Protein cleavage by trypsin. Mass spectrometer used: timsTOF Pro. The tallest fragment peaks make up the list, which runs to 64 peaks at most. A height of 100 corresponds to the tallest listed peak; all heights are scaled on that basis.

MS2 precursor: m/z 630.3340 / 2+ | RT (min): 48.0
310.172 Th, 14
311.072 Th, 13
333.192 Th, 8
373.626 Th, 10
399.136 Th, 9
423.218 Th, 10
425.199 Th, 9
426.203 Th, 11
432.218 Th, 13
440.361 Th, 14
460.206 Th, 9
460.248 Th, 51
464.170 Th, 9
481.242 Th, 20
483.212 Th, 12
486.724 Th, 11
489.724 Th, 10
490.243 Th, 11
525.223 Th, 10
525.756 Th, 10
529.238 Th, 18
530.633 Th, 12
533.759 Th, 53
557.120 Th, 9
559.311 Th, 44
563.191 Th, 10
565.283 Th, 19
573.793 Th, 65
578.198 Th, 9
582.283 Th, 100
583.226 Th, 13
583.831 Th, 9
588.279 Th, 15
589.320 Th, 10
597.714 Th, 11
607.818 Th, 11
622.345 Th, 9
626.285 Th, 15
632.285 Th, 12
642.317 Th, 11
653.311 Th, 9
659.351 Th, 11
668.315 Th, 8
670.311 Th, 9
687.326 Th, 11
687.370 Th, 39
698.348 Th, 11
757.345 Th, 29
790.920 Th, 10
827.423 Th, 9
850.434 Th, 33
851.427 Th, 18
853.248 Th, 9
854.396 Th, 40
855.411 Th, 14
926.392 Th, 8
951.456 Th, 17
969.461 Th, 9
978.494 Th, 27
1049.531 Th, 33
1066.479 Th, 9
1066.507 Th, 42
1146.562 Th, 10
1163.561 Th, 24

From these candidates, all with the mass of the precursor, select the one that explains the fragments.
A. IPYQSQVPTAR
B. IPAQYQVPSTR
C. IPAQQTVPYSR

Best fit: B
How many b and y ions does each candidate match? 2 for A, 7 for B and 4 for C.

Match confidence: 99%
Ion assignments: 460.248 y4, 481.242 y8-NH3 2+, 559.311 y5, 565.283 y10-NH3 2+, 573.793 y10 2+, 687.370 y6, 850.434 y7, 978.494 y8, 1049.531 y9